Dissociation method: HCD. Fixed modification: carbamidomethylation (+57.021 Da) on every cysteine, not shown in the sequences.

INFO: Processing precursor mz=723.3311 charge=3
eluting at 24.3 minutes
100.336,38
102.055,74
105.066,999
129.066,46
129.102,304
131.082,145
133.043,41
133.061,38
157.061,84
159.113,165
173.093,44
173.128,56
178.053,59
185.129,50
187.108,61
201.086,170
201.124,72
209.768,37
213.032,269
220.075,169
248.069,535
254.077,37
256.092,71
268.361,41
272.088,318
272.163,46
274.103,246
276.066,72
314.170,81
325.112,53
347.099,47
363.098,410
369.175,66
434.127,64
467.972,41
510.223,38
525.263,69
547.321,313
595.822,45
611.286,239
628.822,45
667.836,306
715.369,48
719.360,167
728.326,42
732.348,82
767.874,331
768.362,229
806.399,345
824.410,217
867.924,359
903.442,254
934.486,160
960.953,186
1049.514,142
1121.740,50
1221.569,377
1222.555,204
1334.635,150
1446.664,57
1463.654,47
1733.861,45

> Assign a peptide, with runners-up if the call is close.
SCDASLAELGDDKSGDASRLT
Match confidence: high, 99%
Other candidates: nothing close

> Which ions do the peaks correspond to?
102.055 y1-H2O, 133.043 Imm-C(cam), 173.093 AE-CO internal, 173.128 SL-CO internal, 185.129 LA internal, 201.086 AE internal, 201.124 SL internal, 220.075 a2, 248.069 b2, 256.092 DAS-H2O internal, 274.103 DAS internal, 276.066 CD internal, 314.170 LAE internal, 347.099 CDA internal, 363.098 b3, 434.127 b4, 525.263 y10(2+), 547.321 y5, 611.286 y12(2+), 667.836 y13(2+), 719.360 y7, 732.348 y14(2+), 767.874 y15(2+), 806.399 y8, 824.410 y16(2+), 867.924 y17(2+), 903.442 y18(2+), 934.486 y9, 960.953 y19(2+), 1049.514 y10, 1221.569 y12, 1334.635 y13, 1446.664 y14-NH3

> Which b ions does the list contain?
b2, b3 and b4.

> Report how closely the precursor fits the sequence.
The theoretical m/z is 723.3306, which gives an error of +0.7 ppm.

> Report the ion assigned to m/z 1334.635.
The signal at m/z 1334.635 is annotated y13: the last 13 residues (LGDDKSGDASRLT), charge 1+.